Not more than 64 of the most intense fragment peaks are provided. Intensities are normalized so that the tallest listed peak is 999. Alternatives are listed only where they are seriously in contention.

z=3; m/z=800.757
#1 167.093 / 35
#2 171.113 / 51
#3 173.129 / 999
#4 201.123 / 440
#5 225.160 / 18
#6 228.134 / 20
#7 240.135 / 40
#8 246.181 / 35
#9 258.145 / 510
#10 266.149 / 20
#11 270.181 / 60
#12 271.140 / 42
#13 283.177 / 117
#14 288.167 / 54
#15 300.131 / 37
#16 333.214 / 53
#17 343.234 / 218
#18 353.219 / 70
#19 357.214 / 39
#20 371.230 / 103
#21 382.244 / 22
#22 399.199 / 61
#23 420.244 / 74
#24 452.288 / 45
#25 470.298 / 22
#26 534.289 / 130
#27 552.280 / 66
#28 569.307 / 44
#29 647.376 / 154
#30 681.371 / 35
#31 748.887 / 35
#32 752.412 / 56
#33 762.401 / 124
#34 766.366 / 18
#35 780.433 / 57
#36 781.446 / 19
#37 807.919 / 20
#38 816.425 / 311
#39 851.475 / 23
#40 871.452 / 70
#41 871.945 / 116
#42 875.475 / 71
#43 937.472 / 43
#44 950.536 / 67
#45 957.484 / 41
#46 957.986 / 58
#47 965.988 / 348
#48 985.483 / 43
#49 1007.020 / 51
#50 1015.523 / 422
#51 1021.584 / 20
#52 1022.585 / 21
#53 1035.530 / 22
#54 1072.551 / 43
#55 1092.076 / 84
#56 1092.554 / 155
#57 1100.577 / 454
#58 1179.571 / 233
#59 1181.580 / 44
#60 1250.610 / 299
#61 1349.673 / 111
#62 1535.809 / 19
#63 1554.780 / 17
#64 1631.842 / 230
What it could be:
1) TVGIVGNQPK(cam)VASGC(cam)LDINSSVK	likely, 75%
2) anything else	long shot, 25%
Neutral mass: 2399.249 Da
Assigned peaks: 173.129 = a2; 258.145 = b3; 1100.577 = y21++; 201.123 = b2; 1015.523 = y19++; 965.988 = y18++; 816.425 = y15++; 1250.610 = y12; 1179.571 = y11; 1631.842 = y15; 343.234 = a4; 647.376 = y6; 534.289 = y5; 762.401 = y7; 283.177 = int. PK(cam); 871.945 = y16-NH3++; 1349.673 = y13; 371.230 = b4; 420.244 = y4; 875.475 = y8; 871.452 = y16-H2O++; 353.219 = b4-H2O; 399.199 = int. VGNQ; 270.181 = int. VGI; 957.986 = y18-NH3++ iso1; 333.214 = y3; 171.113 = int. GI; 1007.020 = y19-NH3++; 452.288 = b5-H2O; 937.472 = y17++; 271.140 = int. VGN; 957.484 = y18-NH3++; 240.135 = b3-H2O; 300.131 = int. GNQ; 246.181 = y2; 382.244 = int. PK(cam)V; 470.298 = b5; 228.134 = int. IN; 807.919 = y15-NH3++

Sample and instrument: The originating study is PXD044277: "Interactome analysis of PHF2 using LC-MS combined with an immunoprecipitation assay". The sample derives from Homo sapiens. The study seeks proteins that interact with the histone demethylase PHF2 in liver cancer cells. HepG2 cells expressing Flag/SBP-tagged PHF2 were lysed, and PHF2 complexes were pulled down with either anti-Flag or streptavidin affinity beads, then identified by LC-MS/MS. Sample conditions: strain: HepG2; material: cells; genotype: overexpression of Flag/SBP-tagged PHF2; extract: streptavidin affinity pull-down; treatment: bait: Flag/SBP-PHF2. The digest was prepared with trypsin. MS/MS on Q Exactive, fragmentation by HCD.